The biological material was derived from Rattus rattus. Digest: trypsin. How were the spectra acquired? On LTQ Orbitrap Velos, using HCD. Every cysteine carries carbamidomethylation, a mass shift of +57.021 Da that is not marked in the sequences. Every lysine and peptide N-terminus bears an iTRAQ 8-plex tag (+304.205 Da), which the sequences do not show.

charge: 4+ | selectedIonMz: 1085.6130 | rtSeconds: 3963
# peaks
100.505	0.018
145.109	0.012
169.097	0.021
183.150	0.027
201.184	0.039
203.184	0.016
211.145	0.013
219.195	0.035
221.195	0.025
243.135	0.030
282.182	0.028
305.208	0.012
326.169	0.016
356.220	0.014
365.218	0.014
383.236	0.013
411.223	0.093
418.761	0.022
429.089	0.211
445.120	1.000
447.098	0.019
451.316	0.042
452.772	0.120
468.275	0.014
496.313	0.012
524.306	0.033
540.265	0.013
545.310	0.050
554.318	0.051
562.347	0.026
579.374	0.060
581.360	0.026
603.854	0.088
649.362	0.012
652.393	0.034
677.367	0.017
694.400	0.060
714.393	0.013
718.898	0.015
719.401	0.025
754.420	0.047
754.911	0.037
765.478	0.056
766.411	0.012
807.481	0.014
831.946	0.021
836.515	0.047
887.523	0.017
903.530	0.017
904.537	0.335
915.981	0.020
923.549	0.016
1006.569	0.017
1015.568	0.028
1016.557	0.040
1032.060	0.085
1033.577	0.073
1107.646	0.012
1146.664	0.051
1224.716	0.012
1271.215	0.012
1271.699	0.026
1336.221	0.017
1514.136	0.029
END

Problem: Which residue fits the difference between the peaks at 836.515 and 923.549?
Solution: The spacing comes out at 87.034. That corresponds to serine (S), residue mass 87.032.

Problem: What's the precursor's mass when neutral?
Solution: 4338.423 Da, obtained as 4 × (m/z − 1.00728).

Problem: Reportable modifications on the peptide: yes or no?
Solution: No.

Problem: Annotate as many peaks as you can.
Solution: 904.537 y5+, 452.772 y5++, 411.223 int. EPAL, 1033.577 y6+, 694.400 y3+, 579.374 y2+, 765.478 b4+, 1146.664 y7+, 836.515 b5+, 451.316 y1+, 1016.557 y6-NH3+, 652.393 b3+, 524.306 int. PALEL, 282.182 int. PAL, 1015.568 y6-H2O+, 562.347 y2-NH3+, 581.360 b2+, 923.549 b6+, 326.169 int. VEP, 468.275 b1+, 356.220 int. LEL, 807.481 y4+, 1224.716 b9+, 305.208 whole tag

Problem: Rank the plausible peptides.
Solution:
1. YIAIASTTVETAEPEKEVEPALELLEPIDQK: 0.90

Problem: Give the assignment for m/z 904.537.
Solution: m/z 904.537, ion y5+, the last 5 residues (PIDQK), charge 1+.